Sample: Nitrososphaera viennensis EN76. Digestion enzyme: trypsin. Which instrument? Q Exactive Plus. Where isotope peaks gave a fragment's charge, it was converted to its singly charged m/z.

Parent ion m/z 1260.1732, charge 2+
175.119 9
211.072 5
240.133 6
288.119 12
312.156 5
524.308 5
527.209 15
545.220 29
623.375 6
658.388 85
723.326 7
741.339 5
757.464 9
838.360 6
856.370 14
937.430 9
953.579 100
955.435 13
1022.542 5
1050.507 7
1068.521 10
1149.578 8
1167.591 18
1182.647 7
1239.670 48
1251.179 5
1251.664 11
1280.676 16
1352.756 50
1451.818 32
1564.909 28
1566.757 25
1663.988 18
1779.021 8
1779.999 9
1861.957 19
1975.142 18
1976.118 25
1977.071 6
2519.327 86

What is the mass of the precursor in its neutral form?
2518.332 Da = 2 × (m/z − 1.00728).

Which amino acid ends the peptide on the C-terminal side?
The residue is arginine (R).

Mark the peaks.
y9	953.58
precursor	2519.33
y6	658.39
y13	1352.76
y12	1239.67
y14	1451.82
b5	545.22
y15	1564.91
b15	1566.76
b18	1861.96
y16	1663.99
b11	1167.59
b12	1280.68
b5-H2O	527.21
b8	856.37
b9	955.44
precursor-NH3²⁺	1251.66
b10	1068.52
b9-H2O	937.43
y7	757.46
y1	175.12
b11-H2O	1149.58
y11	1182.65
b10-H2O	1050.51
b7-H2O	723.33
b8-H2O	838.36
internal PVDVLV	623.38
b2-H2O	240.13
internal PVDVL	524.31
b7	741.34
internal DPV	312.16
precursor-H2O²⁺	1251.18

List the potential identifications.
{"EKDGDPVDVLVLGNDPVVPSSVIR": "99%"}

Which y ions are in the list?
y1, y6, y7, y9, y11, y12, y13, y14, y15 and y16.

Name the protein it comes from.
Inorganic pyrophosphatase (ppa, A0A060HJW0), residues 64 to 87.